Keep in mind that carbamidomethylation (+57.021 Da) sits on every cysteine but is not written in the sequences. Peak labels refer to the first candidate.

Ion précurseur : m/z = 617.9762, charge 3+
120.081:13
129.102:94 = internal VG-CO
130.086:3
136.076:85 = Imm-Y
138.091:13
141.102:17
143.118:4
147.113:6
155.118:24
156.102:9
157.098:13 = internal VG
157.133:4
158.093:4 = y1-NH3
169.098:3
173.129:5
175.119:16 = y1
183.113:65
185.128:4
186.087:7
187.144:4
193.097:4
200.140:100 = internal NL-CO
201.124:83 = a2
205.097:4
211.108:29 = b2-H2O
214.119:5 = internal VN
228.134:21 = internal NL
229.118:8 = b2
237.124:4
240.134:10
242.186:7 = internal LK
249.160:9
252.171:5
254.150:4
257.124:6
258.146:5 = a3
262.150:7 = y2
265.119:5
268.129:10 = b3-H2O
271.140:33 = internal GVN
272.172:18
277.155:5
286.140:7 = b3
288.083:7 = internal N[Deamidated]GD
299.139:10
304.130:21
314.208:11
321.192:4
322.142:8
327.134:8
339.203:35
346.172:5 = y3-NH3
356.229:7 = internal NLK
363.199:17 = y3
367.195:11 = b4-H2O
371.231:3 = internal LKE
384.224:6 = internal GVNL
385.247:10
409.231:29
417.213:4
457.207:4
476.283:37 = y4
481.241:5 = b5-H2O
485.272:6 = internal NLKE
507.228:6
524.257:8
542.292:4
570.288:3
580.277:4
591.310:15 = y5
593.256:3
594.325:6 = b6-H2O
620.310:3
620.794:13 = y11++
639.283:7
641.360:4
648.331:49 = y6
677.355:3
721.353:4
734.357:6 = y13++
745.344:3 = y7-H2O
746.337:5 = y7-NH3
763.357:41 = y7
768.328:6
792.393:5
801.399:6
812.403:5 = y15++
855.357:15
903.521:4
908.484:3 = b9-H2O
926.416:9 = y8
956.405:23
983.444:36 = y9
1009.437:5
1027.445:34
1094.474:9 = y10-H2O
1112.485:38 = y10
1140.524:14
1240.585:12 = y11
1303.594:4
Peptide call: EVGVNLKEGYN[Deamidated]GDLTSR (moderate, 65%); EVGVNLKEGYN[Deamidated]GDITSR (very low, 35%)
Mass alone cannot separate the I and L versions.
Observed mass: 1850.907 Da

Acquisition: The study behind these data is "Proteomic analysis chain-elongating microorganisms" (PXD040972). Recorded for this sample: organism: Clostridium kluyveri-dominated enrichment culture; material: cell pellet; medium: mineral medium. The digestion used trypsin. The instrument was Q Exactive, and the fragmentation method was HCD.